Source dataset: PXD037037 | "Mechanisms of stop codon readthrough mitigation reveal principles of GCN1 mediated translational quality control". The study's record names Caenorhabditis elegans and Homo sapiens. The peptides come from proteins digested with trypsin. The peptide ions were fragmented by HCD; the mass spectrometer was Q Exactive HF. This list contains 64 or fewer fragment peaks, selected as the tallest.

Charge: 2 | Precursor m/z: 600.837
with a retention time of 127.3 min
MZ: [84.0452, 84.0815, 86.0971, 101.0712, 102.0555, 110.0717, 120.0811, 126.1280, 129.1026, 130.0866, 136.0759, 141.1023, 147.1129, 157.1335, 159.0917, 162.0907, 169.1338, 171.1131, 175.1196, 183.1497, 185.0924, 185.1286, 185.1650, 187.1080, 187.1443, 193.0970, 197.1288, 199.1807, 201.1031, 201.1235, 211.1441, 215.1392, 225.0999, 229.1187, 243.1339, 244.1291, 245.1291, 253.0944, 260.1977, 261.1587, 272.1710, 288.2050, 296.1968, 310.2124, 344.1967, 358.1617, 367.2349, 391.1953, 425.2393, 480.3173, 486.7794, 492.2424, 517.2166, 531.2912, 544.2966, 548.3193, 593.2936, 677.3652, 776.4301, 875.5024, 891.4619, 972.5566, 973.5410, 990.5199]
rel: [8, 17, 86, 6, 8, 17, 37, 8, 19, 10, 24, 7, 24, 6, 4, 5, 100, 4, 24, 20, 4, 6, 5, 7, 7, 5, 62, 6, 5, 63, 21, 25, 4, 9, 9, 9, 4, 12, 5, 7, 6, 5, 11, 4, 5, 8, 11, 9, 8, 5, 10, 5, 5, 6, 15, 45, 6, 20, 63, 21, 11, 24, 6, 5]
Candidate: DIPVVEPYLR [99%]
Modified residues: none | Formula: C56H89N13O16 | Cleavages seen: 7 of 9 | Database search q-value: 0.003 | From protein: Uncharacterized protein T19C3.5 (T19C3.5, Q10011) | Residues: 311-320 | Taxon: Caenorhabditis elegans | Precursor neutral mass: 1199.659 Da | Residues the ladder does not order: D1-I2, P7-Y8
Fragment annotation: 84.0452 [Imm-E-H2O], 86.0971 [Imm-L/I], 102.0555 [Imm-E], 136.0759 [Imm-Y], 175.1196 [y1+], 201.1235 [a2+], 229.1187 [b2+], 288.2050 [y2+], 296.1968 [int. PVV], 310.2124 [int. IPV], 425.2393 [b4+], 486.7794 [y8++], 531.2912 [y4-NH3+], 548.3193 [y4+], 677.3652 [y5+], 776.4301 [y6+], 875.5024 [y7+], 972.5566 [y8+]